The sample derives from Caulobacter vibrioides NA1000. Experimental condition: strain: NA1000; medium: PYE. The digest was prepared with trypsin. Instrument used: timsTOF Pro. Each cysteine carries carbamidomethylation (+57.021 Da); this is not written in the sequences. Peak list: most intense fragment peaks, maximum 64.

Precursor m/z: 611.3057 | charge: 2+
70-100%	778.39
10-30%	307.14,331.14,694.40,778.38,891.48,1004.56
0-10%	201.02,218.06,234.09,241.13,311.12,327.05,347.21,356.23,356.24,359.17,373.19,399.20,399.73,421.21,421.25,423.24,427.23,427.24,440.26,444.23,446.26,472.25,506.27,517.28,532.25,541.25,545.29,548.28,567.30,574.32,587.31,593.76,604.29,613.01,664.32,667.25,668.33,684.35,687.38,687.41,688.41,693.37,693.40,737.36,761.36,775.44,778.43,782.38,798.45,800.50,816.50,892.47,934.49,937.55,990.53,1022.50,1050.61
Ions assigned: {"778.39": "y6", "331.14": "b3", "891.48": "y7", "307.14": "y2", "1004.56": "y8", "567.30": "y4", "218.06": "b2", "761.36": "y6-NH3", "664.32": "y5-NH3", "359.17": "internal PNF", "472.25": "internal LPNF"}
Best hit: GCLLPNFLCK (almost certain)
Modifications: only the fixed ones; Elemental formula: C54H88N14O14S2; Mass error: -6.3 ppm; Cleavages seen: 5 of 9; Observed mass: 1220.597 Da; Order not fixed by the main ion series: G1-C2, P5-N6, F7-L8, C9-K10